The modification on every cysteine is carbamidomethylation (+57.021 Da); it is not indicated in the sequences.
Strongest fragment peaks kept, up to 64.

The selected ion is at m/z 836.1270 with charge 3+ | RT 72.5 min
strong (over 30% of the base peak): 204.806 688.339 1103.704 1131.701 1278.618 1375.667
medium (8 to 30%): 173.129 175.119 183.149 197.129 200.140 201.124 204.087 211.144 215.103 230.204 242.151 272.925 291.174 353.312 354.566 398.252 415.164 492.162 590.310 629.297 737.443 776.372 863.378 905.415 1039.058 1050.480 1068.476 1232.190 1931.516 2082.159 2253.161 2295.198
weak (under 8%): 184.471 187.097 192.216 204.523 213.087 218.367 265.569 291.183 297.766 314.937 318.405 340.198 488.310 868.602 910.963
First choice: QIRPNKPALLPPLYEGEALACR
Chance of being right: 90%
Mass error: +2.6 ppm | Explained intensity: 53% | Backbone bonds with an ion: 10 of 21 | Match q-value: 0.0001 | Measured neutral mass: 2505.359 Da | Order taken from the database: Q1-I2, P4-K6, P7-L10, P12-L13, G16-E17, A18-C21
Ions assigned: b10 at 1131.701 | y12 at 1375.667 | y11 at 1278.618 | a10 at 1103.704 | y12 2+ at 688.339 | int LP-CO at 183.149 | y7 at 776.372 | y9 at 1068.476 | int LP at 211.144 | y1 at 175.119 | y5 at 590.310 | b6 at 737.443 | b2 at 242.151 | b3 at 398.252 | y8 at 905.415 | int PNK at 340.198

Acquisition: Proteolysis: trypsin. The spectra were recorded on Q Exactive.